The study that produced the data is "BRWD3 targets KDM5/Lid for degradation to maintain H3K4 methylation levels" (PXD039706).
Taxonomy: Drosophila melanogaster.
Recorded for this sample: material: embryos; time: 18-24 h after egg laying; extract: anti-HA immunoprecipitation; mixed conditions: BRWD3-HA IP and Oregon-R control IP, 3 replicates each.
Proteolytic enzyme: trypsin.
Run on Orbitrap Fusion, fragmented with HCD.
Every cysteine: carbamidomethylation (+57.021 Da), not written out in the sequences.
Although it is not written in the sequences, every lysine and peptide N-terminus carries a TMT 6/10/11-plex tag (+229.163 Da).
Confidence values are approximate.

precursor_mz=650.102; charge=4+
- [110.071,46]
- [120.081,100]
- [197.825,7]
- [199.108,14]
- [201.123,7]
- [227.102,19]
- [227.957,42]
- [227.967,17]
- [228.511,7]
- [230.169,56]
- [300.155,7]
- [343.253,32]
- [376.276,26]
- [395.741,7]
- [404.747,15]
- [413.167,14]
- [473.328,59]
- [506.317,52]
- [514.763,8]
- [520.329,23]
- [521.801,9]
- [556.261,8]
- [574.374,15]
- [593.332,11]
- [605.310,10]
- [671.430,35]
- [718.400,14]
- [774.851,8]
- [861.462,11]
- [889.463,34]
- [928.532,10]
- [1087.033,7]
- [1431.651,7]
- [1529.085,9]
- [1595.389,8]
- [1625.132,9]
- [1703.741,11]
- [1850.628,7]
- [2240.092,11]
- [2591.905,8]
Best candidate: LYPDGNFPEGEIVEHPTPK
Est. probability: 90%
Chemical formula: C114[13C]8H183N25[15N]2O35
Calculated mass: 2596.3579 Da
Cleavages seen: 9 of 18
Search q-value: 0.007
Source protein: Methionine aminopeptidase 2 (und, O61540)
Taxon: Drosophila melanogaster
Precursor neutral mass: 2596.379 Da
Interpreted peaks: 376.276 -> y1; 473.328 -> y2; 574.374 -> y3; 671.430 -> y4; 404.747 -> y5^2; 343.253 -> b1; 506.317 -> b2; 718.400 -> b4; 889.463 -> b6; 395.741 -> y5-H2O^2; 1431.651 -> b11-NH3; 861.462 -> a6; 199.108 -> internal-PT; 227.102 -> internal-PE; 300.155 -> internal-GEI; 413.167 -> internal-PEGE; 110.071 -> Imm-H; 120.081 -> Imm-F; 230.169 -> tag ion